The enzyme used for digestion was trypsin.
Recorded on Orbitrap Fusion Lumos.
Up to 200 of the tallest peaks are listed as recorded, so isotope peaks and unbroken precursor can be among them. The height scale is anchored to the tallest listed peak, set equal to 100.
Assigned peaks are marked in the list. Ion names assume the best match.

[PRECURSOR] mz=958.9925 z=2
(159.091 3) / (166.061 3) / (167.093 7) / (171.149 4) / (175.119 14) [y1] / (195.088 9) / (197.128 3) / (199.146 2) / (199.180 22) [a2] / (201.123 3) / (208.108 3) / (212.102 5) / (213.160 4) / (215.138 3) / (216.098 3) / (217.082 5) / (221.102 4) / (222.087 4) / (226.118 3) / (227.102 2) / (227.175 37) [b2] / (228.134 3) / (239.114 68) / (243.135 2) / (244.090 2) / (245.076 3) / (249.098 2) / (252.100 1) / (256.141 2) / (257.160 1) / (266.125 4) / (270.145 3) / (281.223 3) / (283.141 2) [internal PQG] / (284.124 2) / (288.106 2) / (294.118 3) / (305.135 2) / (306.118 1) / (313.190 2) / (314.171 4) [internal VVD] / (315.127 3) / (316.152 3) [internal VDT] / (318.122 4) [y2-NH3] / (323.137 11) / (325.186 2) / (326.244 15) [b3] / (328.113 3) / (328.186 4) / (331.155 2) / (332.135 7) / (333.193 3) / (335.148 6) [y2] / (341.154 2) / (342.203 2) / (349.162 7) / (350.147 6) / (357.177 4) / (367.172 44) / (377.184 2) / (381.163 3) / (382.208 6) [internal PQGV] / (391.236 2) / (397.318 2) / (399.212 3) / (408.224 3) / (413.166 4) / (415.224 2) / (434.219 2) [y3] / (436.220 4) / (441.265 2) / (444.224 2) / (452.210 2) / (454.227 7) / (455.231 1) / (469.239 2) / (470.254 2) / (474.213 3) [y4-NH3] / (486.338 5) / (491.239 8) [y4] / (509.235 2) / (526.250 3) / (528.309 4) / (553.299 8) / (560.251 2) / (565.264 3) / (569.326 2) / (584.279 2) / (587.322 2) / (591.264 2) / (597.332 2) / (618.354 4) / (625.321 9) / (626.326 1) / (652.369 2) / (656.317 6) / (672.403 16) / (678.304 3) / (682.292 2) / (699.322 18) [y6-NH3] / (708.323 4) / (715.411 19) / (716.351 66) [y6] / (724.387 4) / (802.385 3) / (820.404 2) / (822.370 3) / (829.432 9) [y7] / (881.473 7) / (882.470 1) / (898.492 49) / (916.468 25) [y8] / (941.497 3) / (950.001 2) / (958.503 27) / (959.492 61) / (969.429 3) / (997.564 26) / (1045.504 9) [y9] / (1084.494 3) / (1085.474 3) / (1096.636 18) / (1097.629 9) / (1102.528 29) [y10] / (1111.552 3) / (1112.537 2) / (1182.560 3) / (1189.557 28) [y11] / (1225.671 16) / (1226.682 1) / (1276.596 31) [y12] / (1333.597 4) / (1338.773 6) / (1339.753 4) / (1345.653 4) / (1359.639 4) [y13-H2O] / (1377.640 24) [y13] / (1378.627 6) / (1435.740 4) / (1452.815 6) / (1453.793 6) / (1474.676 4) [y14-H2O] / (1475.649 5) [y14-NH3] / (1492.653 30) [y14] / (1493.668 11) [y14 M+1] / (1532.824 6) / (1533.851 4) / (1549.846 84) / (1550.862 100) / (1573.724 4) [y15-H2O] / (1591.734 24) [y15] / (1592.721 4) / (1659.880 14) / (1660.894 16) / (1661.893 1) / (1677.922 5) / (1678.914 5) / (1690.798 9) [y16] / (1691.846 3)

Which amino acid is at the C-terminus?
Arginine, R.

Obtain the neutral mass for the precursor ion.
Neutral mass: 1915.970 Da; formula: (m/z − 1.00728) × 2.

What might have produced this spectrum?
IIVVDTSSGESLPQGVC[Carbamidomethyl]R (confident)